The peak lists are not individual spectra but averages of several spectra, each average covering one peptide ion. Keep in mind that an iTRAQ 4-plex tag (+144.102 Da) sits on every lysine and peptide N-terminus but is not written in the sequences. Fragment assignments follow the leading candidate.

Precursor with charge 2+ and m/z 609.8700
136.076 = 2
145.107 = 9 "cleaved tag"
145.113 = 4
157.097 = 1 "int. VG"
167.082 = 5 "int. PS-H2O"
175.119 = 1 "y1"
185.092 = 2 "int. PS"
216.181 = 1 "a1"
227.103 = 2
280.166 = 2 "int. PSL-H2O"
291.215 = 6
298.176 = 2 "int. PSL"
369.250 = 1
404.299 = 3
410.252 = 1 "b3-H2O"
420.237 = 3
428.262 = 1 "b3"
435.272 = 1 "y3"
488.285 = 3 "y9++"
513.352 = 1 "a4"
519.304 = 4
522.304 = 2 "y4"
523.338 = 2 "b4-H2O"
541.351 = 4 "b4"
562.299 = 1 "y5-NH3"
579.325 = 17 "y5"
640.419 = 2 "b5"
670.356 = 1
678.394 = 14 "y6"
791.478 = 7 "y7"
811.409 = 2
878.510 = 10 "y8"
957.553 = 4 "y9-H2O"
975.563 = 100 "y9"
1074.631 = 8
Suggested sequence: VPSLVGSFIR - 99%
PTMs: only the fixed ones; Theoretical neutral mass: 1217.7254 Da; Order not fixed by the main ion series: F8-I9

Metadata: Sample species: Plasmodium falciparum. Spectra were acquired by HCD fragmentation.